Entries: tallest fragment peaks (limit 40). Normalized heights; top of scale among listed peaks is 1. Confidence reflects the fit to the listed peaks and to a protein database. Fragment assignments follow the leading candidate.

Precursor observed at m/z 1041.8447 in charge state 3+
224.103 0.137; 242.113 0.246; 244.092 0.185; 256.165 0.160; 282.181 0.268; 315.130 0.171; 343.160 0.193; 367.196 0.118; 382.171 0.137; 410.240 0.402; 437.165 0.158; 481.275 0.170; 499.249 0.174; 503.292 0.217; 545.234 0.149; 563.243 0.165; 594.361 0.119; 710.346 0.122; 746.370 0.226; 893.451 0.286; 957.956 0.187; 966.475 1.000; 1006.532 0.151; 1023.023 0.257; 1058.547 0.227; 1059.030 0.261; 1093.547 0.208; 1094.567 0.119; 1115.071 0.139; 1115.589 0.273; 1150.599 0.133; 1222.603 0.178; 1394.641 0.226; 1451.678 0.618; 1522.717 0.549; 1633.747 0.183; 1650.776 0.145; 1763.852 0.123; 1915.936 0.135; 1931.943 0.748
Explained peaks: y_4 (503.292); y_6 +NE (746.370); y_7 +F (893.451); y_8 +L (1006.532); y_9 +S (1093.547); y_10 +E (1222.603); y_12 +GD (1394.641); y_13 +G (1451.678); y_14 +A (1522.717); y_15 +Q (1650.776); y_16 +L (1763.852); y_18 +PA (1931.943); y_18^2 (966.475); y_19^2 +L (1023.023); y_20^2 +A (1058.547); y_21^2 +I (1115.071); y_22^2 +A (1150.599); y_15-NH3 (1633.747); y_18-NH3^2 (957.956); b_3-H2O (242.113); b_4-H2O (343.160); b_6-H2O (563.243); int DQ (244.092); int AIA (256.165); int ALP (282.181); int DQA (315.130); int PALQ (410.240); int TGYD (437.165); int PALQA (481.275)
ID: GTTTGYDQAIALPALQAGGDESLFNENNKK (prob. 0.99)
Theoretical neutral mass: 3122.5156 Da
Mass error: -1.1 ppm
Explained intensity: 82%
Cleavages seen: 16 of 29
Protein match: Uncharacterized protein (PANT1444_LOCUS10839, A0A7S0EMT2)
Taxon: Phaeocystis antarctica
Precursor neutral mass: 3122.512 Da

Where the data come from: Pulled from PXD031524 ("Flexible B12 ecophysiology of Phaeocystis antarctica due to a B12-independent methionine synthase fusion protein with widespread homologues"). The biological source of the sample is Phaeocystis antarctica. The study examines how the Antarctic haptophyte Phaeocystis antarctica responds to a matrix of iron and vitamin B12 conditions, testing whether it requires B12. Cultures were analysed by label-free shotgun proteomics with proteogenomics, which detected a B12-independent methionine synthase fusion protein (MetE-fusion). Protease: trypsin. Data acquired on Q Exactive.